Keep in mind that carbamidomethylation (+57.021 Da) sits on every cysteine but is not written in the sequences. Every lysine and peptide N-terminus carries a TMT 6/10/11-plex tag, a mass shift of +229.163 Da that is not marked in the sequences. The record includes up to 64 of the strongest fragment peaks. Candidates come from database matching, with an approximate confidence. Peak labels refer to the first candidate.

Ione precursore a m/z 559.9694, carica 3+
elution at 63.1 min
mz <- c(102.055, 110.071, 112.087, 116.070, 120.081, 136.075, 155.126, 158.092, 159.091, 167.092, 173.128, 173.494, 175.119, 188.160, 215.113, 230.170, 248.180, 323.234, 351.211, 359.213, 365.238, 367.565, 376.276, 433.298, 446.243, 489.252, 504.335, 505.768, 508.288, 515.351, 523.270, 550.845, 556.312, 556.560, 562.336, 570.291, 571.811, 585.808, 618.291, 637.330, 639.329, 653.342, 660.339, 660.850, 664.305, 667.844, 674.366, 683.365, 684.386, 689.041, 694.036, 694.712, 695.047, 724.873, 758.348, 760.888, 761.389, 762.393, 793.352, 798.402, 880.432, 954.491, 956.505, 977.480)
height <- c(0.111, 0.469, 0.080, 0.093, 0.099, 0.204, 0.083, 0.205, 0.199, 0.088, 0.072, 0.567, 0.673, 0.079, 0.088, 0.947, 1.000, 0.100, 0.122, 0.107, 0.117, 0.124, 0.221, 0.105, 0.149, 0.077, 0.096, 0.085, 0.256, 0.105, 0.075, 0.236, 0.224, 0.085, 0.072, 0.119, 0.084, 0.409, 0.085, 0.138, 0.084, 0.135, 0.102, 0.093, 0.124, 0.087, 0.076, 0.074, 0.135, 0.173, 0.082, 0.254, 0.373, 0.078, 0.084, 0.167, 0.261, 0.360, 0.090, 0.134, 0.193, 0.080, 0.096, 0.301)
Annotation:
175.119 → y1
508.288 → y4
637.330 → y5
880.432 → y7
977.480 → y8
660.339 → y11²⁺
359.213 → b1
446.243 → b2
351.211 → b4²⁺
585.808 → b8²⁺
158.092 → y1-NH3
215.113 → y2-NH3
684.386 → b4-NH3
102.055 → E immonium
112.087 → R-NH3 immonium
136.075 → Y immonium
159.091 → W immonium
230.170 → cleaved tag
Shortlist:
  ESVRPGWEYIGR (prob. 0.99)
Mods: only the fixed ones
Calculated mass: 1676.8837 Da
Share of listed intensity explained: 37%
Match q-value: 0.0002
Observed mass: 1676.886 Da

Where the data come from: Species: Sus scrofa domesticus. Experimental condition: strain: Large White; material: myocardial tissue. Proteins were subjected to digestion with trypsin. The instrument was Orbitrap Fusion, and the fragmentation method was HCD.